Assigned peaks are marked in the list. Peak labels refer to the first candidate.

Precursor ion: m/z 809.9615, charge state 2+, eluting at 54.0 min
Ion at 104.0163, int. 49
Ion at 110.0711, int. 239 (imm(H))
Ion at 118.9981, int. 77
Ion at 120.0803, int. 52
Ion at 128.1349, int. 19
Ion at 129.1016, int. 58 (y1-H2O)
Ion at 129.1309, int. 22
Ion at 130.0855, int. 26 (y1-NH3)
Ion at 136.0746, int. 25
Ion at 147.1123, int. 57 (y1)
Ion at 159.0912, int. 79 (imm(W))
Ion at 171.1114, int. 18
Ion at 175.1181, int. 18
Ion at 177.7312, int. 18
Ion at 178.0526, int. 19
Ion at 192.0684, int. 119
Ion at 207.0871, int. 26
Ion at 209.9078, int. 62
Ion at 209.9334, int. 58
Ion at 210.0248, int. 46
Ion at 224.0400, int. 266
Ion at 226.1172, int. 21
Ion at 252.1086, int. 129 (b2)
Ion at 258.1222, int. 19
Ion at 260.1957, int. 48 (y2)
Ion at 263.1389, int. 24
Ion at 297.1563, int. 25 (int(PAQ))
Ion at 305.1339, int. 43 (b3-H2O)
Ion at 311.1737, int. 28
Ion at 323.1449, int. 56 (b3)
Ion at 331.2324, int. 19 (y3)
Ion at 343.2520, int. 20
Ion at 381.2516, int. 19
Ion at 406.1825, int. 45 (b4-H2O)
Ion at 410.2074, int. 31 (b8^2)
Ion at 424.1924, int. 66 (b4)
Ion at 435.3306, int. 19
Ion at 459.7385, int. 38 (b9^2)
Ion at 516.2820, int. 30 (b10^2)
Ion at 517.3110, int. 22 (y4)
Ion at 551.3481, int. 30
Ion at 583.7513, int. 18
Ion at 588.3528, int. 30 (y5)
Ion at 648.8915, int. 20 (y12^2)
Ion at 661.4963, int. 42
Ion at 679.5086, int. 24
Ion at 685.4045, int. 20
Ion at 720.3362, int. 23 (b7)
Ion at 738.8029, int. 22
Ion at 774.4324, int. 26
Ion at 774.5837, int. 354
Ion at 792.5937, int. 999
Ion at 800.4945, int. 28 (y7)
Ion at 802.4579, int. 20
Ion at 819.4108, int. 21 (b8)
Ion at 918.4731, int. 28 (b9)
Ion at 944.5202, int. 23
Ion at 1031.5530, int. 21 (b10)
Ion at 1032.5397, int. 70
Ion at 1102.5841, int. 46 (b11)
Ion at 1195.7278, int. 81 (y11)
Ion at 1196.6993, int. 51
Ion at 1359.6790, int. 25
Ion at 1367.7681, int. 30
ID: HNATPAQVVLAWALK
Est. probability: 90%
Molecular formula: C75H119N21O19
Theoretical neutral mass: 1617.8991 Da
Mass error: +5.8 ppm
Share of listed intensity explained: 32%
Backbone bonds with an ion: 11 of 14
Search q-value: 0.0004
Measured neutral mass: 1617.908 Da

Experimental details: The sample was digested using trypsin. Instrument | Q Exactive HF.